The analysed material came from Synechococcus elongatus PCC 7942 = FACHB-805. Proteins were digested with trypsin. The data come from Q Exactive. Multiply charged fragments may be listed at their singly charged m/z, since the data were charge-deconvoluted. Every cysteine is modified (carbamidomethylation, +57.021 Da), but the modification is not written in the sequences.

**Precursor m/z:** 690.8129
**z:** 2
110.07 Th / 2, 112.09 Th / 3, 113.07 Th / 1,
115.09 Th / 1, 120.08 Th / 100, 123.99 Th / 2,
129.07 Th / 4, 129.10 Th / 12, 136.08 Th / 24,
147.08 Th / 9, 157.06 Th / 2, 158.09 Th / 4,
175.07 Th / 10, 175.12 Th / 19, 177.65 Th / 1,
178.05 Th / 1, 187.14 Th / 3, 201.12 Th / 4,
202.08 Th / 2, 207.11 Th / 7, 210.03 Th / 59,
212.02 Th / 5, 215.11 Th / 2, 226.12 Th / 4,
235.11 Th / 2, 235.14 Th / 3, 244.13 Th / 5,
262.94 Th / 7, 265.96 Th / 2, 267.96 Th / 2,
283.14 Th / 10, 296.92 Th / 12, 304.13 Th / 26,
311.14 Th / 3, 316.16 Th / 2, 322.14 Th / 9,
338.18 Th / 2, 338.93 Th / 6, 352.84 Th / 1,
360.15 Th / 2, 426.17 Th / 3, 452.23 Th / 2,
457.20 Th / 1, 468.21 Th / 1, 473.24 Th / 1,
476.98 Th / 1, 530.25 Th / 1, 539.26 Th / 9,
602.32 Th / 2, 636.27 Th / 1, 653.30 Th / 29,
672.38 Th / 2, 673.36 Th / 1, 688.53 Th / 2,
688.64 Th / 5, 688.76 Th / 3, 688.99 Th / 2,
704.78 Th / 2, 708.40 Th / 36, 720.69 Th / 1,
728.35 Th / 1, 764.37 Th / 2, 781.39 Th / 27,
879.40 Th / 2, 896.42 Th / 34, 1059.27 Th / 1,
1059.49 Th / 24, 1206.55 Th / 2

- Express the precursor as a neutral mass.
  The m/z less the proton mass (1.00728), all multiplied by 2, is 1379.611 Da.

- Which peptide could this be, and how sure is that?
  SSFYDKNSNYR (99%)

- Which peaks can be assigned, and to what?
  120.08 [Imm-F], 896.42 [y7], 653.30 [y5], 781.39 [y6], 304.13 [b3-H2O], 136.08 [Imm-Y], 1059.49 [y8], 175.12 [y1], 283.14 [int. FY-CO], 175.07 [b2], 322.14 [b3], 539.26 [y4], 147.08 [a2], 207.11 [int. SF-CO], 244.13 [int. DK], 158.09 [y1-NH3], 426.17 [int. FYD], 311.14 [int. FY], 112.09 [Imm-R-NH3], 235.11 [int. SF], 202.08 [int. NS], 764.37 [y6-NH3], 338.18 [y2], 157.06 [b2-H2O], 1206.55 [y9], 452.23 [y3], 636.27 [y5-NH3], 530.25 [y8(2+)]

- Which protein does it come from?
  Phycobilisome rod-core linker polypeptide (Synpcc7942_2030, Q31LK9), residues 92 to 102.

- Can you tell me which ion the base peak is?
  m/z 120.08 represents Imm-F, namely the immonium ion of phenylalanine.

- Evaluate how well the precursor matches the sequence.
  Referenced to the computed m/z of 690.8126, the error is +0.5 ppm.